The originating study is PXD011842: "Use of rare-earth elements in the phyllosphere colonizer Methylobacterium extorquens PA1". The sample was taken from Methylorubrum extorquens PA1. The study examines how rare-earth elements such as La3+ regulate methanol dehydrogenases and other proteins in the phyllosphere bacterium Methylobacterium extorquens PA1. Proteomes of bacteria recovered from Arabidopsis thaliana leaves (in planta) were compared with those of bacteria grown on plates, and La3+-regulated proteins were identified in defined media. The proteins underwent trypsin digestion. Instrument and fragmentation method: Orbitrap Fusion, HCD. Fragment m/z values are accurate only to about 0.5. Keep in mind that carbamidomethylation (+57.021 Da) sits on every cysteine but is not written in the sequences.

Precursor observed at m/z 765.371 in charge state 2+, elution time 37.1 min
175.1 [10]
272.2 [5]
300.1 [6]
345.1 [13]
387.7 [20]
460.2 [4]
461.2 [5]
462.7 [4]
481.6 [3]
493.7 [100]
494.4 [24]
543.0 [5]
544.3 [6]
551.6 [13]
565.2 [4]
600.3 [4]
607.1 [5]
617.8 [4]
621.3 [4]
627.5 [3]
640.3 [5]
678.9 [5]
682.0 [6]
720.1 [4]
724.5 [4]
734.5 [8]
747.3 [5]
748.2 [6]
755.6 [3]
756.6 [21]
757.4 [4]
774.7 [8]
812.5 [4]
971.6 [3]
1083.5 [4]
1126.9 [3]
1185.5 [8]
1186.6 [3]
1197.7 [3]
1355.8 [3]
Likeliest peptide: WIEDPDGTRDAVR
Confidence: 99%
Close rivals: none found
Modifications: none
Molecular formula: C65H100N20O23
Theoretical neutral mass: 1528.7270 Da
Cleavages seen: 7 of 12
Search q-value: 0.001
Fragment annotation:
175.1 [10] (y(1))
272.2 [5] (a(2))
300.1 [6] (b(2))
345.1 [13] (y(3))
387.7 [20] (y(7)^2+)
460.2 [4] (y(4))
461.2 [5] (unassigned)
462.7 [4] (unassigned)
481.6 [3] (unassigned)
493.7 [100] (y(9)^2+)
494.4 [24] (unassigned)
543.0 [5] (unassigned)
544.3 [6] (b(4))
551.6 [13] (y(10)^2+)
565.2 [4] (unassigned)
600.3 [4] (unassigned)
607.1 [5] (unassigned)
617.8 [4] (unassigned)
621.3 [4] (unassigned)
627.5 [3] (unassigned)
640.3 [5] (unassigned)
678.9 [5] (unassigned)
682.0 [6] (unassigned)
720.1 [4] (unassigned)
724.5 [4] (unassigned)
734.5 [8] (unassigned)
747.3 [5] (unassigned)
748.2 [6] (unassigned)
755.6 [3] (unassigned)
756.6 [21] (prec-H2O^2+)
757.4 [4] (unassigned)
774.7 [8] (y(7))
812.5 [4] (unassigned)
971.6 [3] (unassigned)
1083.5 [4] (y(10)-H2O)
1126.9 [3] (unassigned)
1185.5 [8] (b(10))
1186.6 [3] (b(10) isotope)
1197.7 [3] (unassigned)
1355.8 [3] (b(12))